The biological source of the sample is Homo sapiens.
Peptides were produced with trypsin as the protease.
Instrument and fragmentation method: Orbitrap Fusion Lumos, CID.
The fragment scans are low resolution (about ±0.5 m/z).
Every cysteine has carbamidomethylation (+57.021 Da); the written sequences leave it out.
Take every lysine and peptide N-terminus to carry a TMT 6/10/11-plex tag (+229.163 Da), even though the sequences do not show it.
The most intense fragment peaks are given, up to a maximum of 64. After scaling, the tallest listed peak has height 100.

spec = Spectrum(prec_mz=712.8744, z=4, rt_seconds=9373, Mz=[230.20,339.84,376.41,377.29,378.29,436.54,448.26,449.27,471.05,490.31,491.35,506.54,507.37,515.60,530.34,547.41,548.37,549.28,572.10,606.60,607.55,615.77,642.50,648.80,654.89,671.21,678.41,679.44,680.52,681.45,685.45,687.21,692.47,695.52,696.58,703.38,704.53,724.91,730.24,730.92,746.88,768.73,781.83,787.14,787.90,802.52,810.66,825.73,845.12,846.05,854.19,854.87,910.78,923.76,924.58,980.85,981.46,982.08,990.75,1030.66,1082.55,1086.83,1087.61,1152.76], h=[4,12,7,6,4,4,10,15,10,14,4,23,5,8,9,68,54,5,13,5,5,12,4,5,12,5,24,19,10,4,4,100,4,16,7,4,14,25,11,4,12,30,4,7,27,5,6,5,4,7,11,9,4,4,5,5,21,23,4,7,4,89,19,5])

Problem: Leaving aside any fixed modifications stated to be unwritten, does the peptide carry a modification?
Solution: Nope.

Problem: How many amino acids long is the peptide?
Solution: Number of residues: 21.

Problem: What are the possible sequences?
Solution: HYDLLSALSQTSYHDPIMGNK [0.99]

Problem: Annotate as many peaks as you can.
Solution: 376.41 [y1], 490.31 [y2], 547.41 [y3], 678.41 [y4], 339.84 [y4++], 810.66 [y12++], 854.19 [y13++], 910.78 [y14++], 530.34 [b2], 515.60 [b7++], 572.10 [b8++], 730.24 [b11++], 854.87 [b13++], 923.76 [b14++], 491.35 [y2 isotope]